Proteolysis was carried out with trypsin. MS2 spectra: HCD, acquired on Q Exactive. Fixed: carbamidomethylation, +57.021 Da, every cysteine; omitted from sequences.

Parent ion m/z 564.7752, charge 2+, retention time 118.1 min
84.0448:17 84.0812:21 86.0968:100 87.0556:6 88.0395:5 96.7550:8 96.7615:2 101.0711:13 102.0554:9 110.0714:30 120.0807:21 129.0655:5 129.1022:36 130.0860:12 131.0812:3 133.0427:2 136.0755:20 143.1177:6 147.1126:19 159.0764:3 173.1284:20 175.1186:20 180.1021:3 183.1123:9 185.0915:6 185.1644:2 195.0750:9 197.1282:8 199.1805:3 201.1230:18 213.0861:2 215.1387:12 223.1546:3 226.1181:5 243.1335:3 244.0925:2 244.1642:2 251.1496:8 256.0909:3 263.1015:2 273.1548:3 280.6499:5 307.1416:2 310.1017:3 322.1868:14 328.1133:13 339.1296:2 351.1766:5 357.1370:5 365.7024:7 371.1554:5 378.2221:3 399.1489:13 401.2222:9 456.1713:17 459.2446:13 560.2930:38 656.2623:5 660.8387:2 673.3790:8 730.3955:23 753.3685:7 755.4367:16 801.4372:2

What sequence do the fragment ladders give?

With a charge of 2+, the precursor at m/z 564.7752 amounts to 1127.536 Da as a neutral molecule.

y series, reading in from the C-terminus, initial value water plus a proton (19.018):
y1 175.1186: +156.1008 = R
y2 322.1868: +147.0682 = F
y3 459.2446: +137.0578 = H
y4 560.2930: +101.0484 = T
y5 673.3790: +113.0860 = L/I
y6 730.3955: +57.0165 = G
y7 801.4372: +71.0417 = A
The whole peptide (MH+) lies 327.11 above the last y ion, matching a gap, not read here

b ladder from the N-terminus, baseline proton = 1.007:
b2 213.0861: +212.0788 = a gap that fits D + P (order open)
b3 328.1133: +115.0272 = D
b4 399.1489: +71.0356 = A
b5 456.1713: +57.0224 = G

Sequence with mass gaps: <212.0788>DAGLTHFR. L is written for L/I.

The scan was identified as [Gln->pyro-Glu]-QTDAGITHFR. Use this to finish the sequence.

212.0788 Da is [Gln->pyro-Glu]-QT, whose residues add up to 212.080.
Whole peptide: calculated 1127.536 Da, measured 1127.536.

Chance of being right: 0.99
Fragment matches: 84.0448 -> a1 | 86.0968 -> L/I immonium | 88.0395 -> D immonium | 101.0711 -> Q immonium | 110.0714 -> H immonium | 120.0807 -> F immonium | 129.0655 -> int(AG) | 175.1186 -> y1 | 185.0915 -> a2 | 195.0750 -> b2-18 | 197.1282 -> int(IT-18) | 213.0861 -> b2 | 215.1387 -> int(IT) | 244.0925 -> int(DAG) | 310.1017 -> b3-18 | 322.1868 -> y2 | 328.1133 -> b3 | 365.7024 -> y6(2+) | 371.1554 -> a4 | 399.1489 -> b4 | 401.2222 -> y7(2+) | 456.1713 -> b5 | 459.2446 -> y3 | 560.2930 -> y4 | 673.3790 -> y5 | 730.3955 -> y6 | 801.4372 -> y7